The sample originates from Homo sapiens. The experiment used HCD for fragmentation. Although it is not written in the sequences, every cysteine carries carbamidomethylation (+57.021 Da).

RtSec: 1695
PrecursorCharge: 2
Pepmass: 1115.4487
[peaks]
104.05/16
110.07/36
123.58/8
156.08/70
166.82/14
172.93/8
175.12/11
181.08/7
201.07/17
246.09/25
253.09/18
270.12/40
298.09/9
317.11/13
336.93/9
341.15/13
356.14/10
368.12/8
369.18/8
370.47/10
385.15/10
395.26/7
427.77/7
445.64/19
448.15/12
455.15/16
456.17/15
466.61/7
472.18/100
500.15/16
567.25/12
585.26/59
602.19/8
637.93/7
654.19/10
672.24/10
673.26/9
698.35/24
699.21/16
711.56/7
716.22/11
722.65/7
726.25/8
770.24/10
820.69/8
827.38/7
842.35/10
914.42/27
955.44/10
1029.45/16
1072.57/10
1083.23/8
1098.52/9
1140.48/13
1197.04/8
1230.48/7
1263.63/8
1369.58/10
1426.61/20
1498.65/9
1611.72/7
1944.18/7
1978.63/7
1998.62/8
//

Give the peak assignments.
{"Imm-M": 104.05, "Imm-H": 110.07, "y1": 156.08, "b2": 246.09, "y2-NH3": 253.09, "y2": 270.12, "int NSD": 317.11, "int PDQ": 341.15, "y3-NH3": 368.12, "y3": 385.15, "b4": 448.15, "y4-NH3": 455.15, "int PDQD": 456.17, "y4": 472.18, "y5-H2O": 567.25, "y5": 585.26, "b6-NH3": 602.19, "int PDQDSE": 672.24, "y6": 698.35, "b7-NH3": 716.22, "y7": 827.38, "y8": 914.42, "y9": 1029.45, "y10-NH3": 1140.48, "y12": 1369.58, "y13": 1426.61}

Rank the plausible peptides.
MNSDNGNAGPDQDSELLSDNH
Match probability: 99%

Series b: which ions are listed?
b2 and b4.

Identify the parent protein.
Steroid 17-alpha-hydroxylase/17,20 lyase (CYP17A1, P05093), residues 271 to 291.

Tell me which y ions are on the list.
y1, y2, y3, y4, y5, y6, y7, y8, y9, y12 and y13.

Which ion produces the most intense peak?
What appears at m/z 472.18 is y4, namely the last 4 residues (SDNH), charge 1+.